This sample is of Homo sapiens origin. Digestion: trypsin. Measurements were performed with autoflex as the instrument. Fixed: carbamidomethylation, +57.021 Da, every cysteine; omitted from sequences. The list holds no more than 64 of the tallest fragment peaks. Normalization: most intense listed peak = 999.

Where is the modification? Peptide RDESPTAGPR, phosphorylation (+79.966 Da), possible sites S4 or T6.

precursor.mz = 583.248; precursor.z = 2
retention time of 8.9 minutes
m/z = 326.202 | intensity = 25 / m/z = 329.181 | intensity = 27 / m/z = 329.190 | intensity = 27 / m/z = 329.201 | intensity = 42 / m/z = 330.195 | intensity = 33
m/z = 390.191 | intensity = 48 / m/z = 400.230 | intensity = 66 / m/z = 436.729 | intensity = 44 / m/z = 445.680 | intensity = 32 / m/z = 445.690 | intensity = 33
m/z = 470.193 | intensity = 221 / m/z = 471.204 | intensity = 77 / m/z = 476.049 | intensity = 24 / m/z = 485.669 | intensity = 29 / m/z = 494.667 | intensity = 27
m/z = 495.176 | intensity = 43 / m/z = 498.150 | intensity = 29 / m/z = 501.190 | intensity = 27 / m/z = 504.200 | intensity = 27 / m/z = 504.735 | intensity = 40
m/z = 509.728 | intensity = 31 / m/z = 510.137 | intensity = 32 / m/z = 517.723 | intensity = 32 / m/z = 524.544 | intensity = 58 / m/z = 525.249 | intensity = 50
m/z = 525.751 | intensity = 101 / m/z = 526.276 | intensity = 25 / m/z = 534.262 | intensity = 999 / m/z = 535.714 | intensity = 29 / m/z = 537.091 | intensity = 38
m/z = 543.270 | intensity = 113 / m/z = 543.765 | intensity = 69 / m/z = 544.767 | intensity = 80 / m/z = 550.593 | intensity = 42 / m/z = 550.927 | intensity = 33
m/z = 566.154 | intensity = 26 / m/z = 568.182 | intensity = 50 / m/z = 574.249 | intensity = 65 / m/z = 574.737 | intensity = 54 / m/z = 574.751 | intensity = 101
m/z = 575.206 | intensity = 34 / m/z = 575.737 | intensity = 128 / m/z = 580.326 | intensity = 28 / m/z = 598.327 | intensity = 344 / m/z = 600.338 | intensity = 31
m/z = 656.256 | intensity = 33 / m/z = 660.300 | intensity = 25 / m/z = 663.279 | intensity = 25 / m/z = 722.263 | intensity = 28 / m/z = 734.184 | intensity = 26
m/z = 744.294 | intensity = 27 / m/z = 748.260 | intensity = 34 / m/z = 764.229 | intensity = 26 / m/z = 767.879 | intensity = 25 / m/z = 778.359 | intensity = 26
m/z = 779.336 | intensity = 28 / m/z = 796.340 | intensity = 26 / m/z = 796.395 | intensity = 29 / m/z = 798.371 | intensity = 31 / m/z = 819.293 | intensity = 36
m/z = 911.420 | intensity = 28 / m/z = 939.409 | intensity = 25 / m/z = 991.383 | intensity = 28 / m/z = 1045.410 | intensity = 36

The site is S4: RDES[Phospho]PTAGPR. What is seen for b4 at 568.182 and y6 at 598.327 fits S4 and does not fit T6.

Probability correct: 99%
Peak identities:
  329.190 y3
  400.230 y4
  598.327 y6
  568.182 b4
  991.383 b9
  580.326 y6-H2O
  796.395 y8-H3PO4
  911.420 y9-H3PO4
  470.193 b4-H3PO4
  748.260 b6-H2O
  819.293 b7-H2O
  796.340 b8-H3PO4
  534.262 p-H3PO4(2+)
  574.249 p-H2O(2+)
  574.737 p-NH3(2+)